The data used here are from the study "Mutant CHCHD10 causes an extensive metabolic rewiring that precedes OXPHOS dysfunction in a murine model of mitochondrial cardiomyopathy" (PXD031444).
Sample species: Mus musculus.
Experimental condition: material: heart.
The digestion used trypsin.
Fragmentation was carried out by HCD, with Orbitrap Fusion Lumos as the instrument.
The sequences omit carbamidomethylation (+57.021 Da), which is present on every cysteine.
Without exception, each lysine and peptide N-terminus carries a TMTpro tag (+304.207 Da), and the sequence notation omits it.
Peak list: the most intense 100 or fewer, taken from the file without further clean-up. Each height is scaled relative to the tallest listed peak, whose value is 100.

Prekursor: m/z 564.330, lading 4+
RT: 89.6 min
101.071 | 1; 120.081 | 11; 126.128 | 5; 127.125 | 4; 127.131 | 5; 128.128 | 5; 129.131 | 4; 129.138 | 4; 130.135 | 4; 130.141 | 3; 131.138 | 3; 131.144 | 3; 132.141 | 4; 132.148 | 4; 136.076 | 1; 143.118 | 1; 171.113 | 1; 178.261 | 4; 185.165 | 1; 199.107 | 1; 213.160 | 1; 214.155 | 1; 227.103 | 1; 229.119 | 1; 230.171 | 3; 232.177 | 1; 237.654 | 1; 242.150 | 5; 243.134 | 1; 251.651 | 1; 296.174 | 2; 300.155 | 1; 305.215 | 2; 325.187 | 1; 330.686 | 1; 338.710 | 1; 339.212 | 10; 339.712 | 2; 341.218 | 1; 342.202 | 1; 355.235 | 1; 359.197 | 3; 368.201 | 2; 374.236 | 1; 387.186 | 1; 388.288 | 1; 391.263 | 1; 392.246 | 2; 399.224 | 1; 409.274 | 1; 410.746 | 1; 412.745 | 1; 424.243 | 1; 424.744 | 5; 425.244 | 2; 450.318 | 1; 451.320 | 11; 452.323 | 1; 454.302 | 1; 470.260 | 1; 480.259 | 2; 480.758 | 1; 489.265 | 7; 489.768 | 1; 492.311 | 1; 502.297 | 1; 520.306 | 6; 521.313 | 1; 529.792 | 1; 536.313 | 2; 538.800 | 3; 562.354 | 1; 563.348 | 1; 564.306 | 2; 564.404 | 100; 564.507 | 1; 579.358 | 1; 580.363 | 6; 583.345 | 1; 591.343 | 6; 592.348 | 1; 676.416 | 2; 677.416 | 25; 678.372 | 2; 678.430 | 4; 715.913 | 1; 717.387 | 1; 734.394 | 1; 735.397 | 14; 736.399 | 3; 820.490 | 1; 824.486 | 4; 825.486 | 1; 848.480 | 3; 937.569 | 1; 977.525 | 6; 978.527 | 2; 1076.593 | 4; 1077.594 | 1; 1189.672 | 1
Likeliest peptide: SQASGIEVIQLFPEK, 99%
Modifications: only the fixed ones; Elemental formula: C90[13C]14H170N20[15N]4O30; Calculated mass: 2253.2866 Da; Share of listed intensity explained: 56%; Stretches of unproven order: none
Labelled peaks:
m/z 101.071: imm Q
m/z 120.081: imm F
m/z 126.128: reporter
m/z 127.125: reporter
m/z 127.131: reporter
m/z 128.128: reporter
m/z 129.131: reporter
m/z 129.138: reporter
m/z 130.135: reporter
m/z 130.141: reporter
m/z 131.138: reporter
m/z 131.144: reporter
m/z 132.141: reporter
m/z 132.148: reporter
m/z 143.118: internal-GI-CO
m/z 171.113: internal-GI
m/z 185.165: internal-VI-CO
m/z 199.107: internal-PE-CO
m/z 213.160: internal-VI
m/z 214.155: internal-IQ-CO
m/z 227.103: internal-PE
m/z 229.119: internal-EV
m/z 242.150: internal-IQ
m/z 243.134: internal-IE
m/z 300.155: internal-GIE
m/z 305.215: tag ion
m/z 339.212: y3 2+
m/z 339.712: y3 2+ M+1
m/z 341.218: internal-VIQ
m/z 342.202: internal-IEV
m/z 355.235: internal-IQL
m/z 387.186: internal-SGIE
m/z 392.246: b1
m/z 399.224: internal-GIEV
m/z 412.745: y4 2+
m/z 451.320: y1
m/z 452.323: y1 M+1
m/z 454.302: internal-VIQL
m/z 470.260: internal-EVIQ
m/z 492.311: a2
m/z 502.297: b2-H2O
m/z 520.306: b2
m/z 521.313: b2 M+1
m/z 562.354: y2-H2O
m/z 580.363: y2
m/z 591.343: b3
m/z 592.348: b3 M+1
m/z 677.416: y3
m/z 678.372: b4
m/z 717.387: b5-H2O
m/z 735.397: b5
m/z 736.399: b5 M+1
m/z 820.490: a6
m/z 824.486: y4
m/z 825.486: y4 M+1
m/z 848.480: b6
m/z 937.569: y5
m/z 977.525: b7
m/z 978.527: b7 M+1
m/z 1076.593: b8
m/z 1077.594: b8 M+1
m/z 1189.672: b9